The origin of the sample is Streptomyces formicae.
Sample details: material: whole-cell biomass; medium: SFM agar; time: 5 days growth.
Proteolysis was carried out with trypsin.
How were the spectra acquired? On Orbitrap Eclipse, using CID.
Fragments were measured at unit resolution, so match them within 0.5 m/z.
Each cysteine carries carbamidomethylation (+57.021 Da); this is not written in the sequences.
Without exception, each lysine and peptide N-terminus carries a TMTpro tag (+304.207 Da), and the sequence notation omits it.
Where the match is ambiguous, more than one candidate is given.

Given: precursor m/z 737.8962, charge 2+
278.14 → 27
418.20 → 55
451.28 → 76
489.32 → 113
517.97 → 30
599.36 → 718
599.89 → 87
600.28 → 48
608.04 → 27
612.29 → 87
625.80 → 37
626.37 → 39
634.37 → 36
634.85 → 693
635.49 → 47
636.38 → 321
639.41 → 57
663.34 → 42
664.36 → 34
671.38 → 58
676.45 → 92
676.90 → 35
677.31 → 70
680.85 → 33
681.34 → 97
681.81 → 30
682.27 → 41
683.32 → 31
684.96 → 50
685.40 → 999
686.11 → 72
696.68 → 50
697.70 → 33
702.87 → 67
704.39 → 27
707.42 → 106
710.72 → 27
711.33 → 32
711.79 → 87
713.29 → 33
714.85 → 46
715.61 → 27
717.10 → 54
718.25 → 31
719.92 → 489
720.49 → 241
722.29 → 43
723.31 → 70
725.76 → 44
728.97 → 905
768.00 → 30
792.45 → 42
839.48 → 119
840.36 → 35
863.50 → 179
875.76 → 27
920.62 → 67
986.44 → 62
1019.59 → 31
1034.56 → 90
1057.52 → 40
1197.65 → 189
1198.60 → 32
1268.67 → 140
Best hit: LAFVGAGNYATS (99%)
PTMs: only the fixed ones
Elemental formula: C61[13C]7H104N14[15N]2O20
Intensity explained: 35%
Taxon: Streptomyces formicae
Precursor neutral mass: 1473.778 Da
Stretches of unproven order: V4-G5, T11-S12
Annotation: 278.14 -> y3, 612.29 -> y6, 839.48 -> y9, 986.44 -> y10, 1057.52 -> y11, 418.20 -> b1, 489.32 -> b2, 636.38 -> b3, 792.45 -> b5, 863.50 -> b6, 920.62 -> b7, 1034.56 -> b8, 1197.65 -> b9, 1268.67 -> b10, 722.29 -> y8-H2O, 723.31 -> y8-NH3, 707.42 -> a4, 728.97 -> precursor-H2O++, 840.36 -> y9 M+1, 1198.60 -> b9 M+1